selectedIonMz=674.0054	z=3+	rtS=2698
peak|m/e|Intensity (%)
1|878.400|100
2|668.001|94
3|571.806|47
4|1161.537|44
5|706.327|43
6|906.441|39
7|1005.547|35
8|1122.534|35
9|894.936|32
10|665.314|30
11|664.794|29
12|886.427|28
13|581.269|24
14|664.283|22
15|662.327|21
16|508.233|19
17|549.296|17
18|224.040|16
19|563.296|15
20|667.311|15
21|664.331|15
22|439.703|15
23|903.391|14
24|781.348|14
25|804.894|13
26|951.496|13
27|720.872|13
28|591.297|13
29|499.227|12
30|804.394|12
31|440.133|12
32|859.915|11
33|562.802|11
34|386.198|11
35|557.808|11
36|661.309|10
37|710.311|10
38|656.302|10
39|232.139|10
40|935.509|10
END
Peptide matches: {"QRQPPLLGDHPAEYGEGR": "high, 90%"}
Mods: none; Molecular formula: C87H134N28O28; Mass error: +1.1 ppm; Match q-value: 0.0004; Protein match: Heterogeneous nuclear ribonucleoprotein L (Hnrnpl, G5E924); Location: 293-310; Protein's organism: Mus musculus; Measured neutral mass: 2018.994 Da; Order not fixed by the main ion series: Q1-Q3, P4-D9, Y14-E16, G17-R18
Fragment assignments: y2 at 232.139, y5 at 581.269, y6 at 710.311, y7 at 781.348, y8 at 878.400, y8++ at 439.703, y9++ at 508.233, y15++ at 804.394, b9 at 1005.547, b10++ at 571.806, b16++ at 894.936, y9-H2O++ at 499.227, y16-NH3++ at 859.915, b10-H2O++ at 562.802, b10-NH3++ at 563.296, b16-NH3++ at 886.427, prec-H2O+++ at 668.001, y15++ M+1 at 804.894

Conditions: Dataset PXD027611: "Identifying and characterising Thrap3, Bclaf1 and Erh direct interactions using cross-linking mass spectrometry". Derived from Mus musculus. Sample details: strain: mouse embryonic stem cells; material: nuclear extract; treatment: DSSO cross-linking; extract: anti-ARID1A immunoprecipitation, high-pH reversed-phase fractionated. Protease used: trypsin. The mass spectrometer used was Orbitrap Fusion Lumos, with CID as the fragmentation method.